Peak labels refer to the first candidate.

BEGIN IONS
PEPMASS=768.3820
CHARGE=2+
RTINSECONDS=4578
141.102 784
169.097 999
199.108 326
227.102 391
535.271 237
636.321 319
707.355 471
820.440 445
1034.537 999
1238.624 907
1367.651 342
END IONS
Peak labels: 535.271 is y5; 636.321 is y6; 707.355 is y7; 820.440 is y8; 1034.537 is y10; 1238.624 is y12; 169.097 is b2; 141.102 is a2; 199.108 is internal PE-CO; 227.102 is internal PE
Rank 1: APEGFDVLATTDATK
Match probability: 99%
Elemental formula: C67H106N16O25
Precursor error: -1.3 ppm
Backbone bonds with an ion: 7 of 14
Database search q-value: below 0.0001
Protein: Glutamine-hydrolyzing GMP synthase (guaA, A0ACD4B9A3)
Precursor neutral mass: 1534.749 Da

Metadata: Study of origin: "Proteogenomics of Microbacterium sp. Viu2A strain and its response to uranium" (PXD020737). Species: Microbacterium sp. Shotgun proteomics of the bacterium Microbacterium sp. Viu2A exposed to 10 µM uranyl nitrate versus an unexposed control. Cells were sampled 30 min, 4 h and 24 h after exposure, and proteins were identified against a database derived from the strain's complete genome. The proteins underwent trypsin digestion. Acquisition instrument: Q Exactive HF.